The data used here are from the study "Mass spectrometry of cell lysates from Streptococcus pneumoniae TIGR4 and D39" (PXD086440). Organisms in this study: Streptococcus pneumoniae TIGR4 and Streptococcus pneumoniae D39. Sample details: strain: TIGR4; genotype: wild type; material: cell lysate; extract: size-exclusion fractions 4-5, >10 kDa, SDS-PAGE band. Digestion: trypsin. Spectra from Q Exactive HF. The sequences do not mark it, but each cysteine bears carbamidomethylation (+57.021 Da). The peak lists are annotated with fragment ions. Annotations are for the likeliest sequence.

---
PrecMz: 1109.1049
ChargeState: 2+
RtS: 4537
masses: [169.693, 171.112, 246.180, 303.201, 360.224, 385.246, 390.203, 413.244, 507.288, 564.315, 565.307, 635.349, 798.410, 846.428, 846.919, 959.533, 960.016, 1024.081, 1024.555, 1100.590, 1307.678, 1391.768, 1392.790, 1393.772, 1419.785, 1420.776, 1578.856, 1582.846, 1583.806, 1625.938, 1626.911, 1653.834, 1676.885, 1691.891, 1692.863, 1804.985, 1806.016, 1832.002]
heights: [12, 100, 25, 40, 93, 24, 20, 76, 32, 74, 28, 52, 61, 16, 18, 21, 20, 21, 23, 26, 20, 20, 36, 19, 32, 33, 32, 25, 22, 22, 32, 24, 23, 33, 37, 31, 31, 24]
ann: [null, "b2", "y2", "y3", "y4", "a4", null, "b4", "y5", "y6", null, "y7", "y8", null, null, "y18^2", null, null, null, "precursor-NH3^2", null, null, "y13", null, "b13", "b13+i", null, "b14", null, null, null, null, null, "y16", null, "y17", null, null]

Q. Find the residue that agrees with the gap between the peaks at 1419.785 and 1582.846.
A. The gap amounts to 163.061; the matching residue is tyrosine (Y) at residue mass 163.063.

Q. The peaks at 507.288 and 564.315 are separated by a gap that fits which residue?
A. Observed 57.027, residue mass 57.021, matched to glycine (G).

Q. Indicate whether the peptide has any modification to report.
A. No, there is none to report.

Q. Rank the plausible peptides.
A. AVEILNNAERPVIYAGFGGVK
P(correct): 99%

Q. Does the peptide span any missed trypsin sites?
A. No missed cleavages.

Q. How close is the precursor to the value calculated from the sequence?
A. Theoretical m/z 1109.1050; mass error 0.0 ppm.